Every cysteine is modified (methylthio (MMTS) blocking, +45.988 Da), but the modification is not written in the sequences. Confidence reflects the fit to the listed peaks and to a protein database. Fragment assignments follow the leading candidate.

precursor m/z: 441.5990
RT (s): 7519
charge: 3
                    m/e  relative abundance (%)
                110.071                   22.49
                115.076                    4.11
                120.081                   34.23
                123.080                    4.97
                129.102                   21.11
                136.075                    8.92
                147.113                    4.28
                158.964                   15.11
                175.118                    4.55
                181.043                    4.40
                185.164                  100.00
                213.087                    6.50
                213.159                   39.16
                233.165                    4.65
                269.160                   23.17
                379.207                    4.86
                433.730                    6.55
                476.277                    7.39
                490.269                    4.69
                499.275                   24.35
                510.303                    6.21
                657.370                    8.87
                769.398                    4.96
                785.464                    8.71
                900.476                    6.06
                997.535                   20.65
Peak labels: 110.071 (H immonium) | 120.081 (F immonium) | 185.164 (a2) | 213.087 (internal PD) | 213.159 (b2) | 269.160 (y2) | 379.207 (y3-H2O) | 490.269 (y8-H2O 2+) | 499.275 (y8 2+) | 510.303 (y4) | 657.370 (y5) | 785.464 (y6) | 997.535 (y8)
Proposed peptides: {"IVIPDKFIQHI": "99%"}
Modifications: none
Formula: C64H103N15O15
Theoretical neutral mass: 1321.7758 Da
Matched intensity: 76%
Bond coverage: 6 of 10
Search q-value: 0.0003
From protein: ERAD-associated E3 ubiquitin-protein ligase HRD1 (HRD1, Q08109)

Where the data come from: The sample material stems from Saccharomyces cerevisiae. The proteins had been digested by trypsin. Instrument: Q Exactive.